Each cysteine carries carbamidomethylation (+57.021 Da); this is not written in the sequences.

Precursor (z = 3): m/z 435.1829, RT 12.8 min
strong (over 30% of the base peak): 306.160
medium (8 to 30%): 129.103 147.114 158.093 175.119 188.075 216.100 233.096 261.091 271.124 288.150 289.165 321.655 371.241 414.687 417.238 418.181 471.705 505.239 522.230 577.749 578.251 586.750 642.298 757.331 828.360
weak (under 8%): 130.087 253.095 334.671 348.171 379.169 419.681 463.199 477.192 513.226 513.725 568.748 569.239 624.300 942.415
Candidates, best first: {"METNADHSENR": "99%"}
Calculated mass: 1302.5259 Da; Mass error: +0.8 ppm; Explained intensity: 54%; Bonds covered: 9 of 10; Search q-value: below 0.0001; Observed mass: 1302.527 Da
Assignments:
158.093  y1-NH3
175.119  y1
216.100  int(TN)
233.096  a2
253.095  int(DH)
261.091  b2
289.165  y2
321.655  y5²⁺
379.169  y6²⁺
414.687  y7²⁺
463.199  y8-NH3²⁺
471.705  y8²⁺
505.239  y4
513.226  y9-H2O²⁺
513.725  y9-NH3²⁺
522.230  y9²⁺
577.749  y10-H2O²⁺
578.251  y10-H2O²⁺ M+1
586.750  y10²⁺
642.298  y5
757.331  y6
828.360  y7
942.415  y8

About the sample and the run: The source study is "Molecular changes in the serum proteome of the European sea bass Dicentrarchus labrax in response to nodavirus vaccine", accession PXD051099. Organism(s): Dicentrarchus labrax. Sample conditions: material: blood serum. Cleaved with trypsin. The mass spectrometer was Orbitrap Exploris 480.